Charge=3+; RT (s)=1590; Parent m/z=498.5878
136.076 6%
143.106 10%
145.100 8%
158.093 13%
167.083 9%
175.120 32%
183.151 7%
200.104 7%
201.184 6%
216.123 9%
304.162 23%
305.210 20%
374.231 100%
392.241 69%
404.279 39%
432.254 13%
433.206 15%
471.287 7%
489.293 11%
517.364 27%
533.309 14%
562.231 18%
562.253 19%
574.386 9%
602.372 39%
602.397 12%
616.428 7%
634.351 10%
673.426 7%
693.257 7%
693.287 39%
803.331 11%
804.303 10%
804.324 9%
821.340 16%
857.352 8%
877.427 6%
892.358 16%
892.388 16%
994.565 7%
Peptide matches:
#1 (+304.21)-SPLAQMEEER	firm
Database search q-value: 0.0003
Source protein: Septin (SEPTIN7, A0ABI7WMC4)
Location: 351-360
Species: Felis catus
Measured neutral mass: 1492.742 Da
Order taken from the database: none
Annotation:
y1-NH3 158.093
y1 175.120
int AQ 200.104
y2 304.162
b1 392.241
y3 433.206
b2-H2O 471.287
b2 489.293
y4 562.253
a3 574.386
b3 602.372
b4 673.426
y5 693.287
y6-H2O 803.331
y6-NH3 804.324
y6 821.340
y7 892.388

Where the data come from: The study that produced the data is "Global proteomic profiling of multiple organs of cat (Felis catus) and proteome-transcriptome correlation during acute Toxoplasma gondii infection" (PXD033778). The sample analysed here came from Felis catus. Proteolytic enzyme: trypsin. MS used: TripleTOF 5600.